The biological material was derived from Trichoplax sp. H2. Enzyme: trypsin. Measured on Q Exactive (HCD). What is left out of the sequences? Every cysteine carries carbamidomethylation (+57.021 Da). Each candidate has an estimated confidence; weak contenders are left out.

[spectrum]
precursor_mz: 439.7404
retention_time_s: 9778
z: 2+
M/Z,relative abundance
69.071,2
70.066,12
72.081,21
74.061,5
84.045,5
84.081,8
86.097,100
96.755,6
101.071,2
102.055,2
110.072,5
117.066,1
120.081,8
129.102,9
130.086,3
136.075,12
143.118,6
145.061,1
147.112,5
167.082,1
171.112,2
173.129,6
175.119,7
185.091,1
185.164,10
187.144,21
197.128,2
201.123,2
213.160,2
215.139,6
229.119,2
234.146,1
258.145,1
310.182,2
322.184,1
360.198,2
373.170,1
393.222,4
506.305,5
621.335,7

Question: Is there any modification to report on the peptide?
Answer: Nope.

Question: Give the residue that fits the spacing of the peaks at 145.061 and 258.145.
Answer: The gap comes to 113.084. The residue that fits is leucine or isoleucine (L/I), residue mass 113.084.

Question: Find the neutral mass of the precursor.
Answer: The expression (m/z − 1.00728) × 2 evaluates to 877.466 Da.

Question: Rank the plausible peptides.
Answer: SGIDIAFR
Certainty: confident

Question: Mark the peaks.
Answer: Imm-L/I at 86.097 | a2 at 117.066 | Imm-F at 120.081 | int. GI-CO at 143.118 | b2 at 145.061 | int. GI at 171.112 | y1 at 175.119 | int. ID-CO at 201.123 | int. ID at 229.119 | b3 at 258.145 | y2 at 322.184 | b4 at 373.170 | y3 at 393.222 | y4 at 506.305 | y5 at 621.335

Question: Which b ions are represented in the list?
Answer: b2, b3 and b4.

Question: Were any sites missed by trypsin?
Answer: It has none.

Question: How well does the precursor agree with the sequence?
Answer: The m/z calculates to 439.7402, so the error is +0.5 ppm.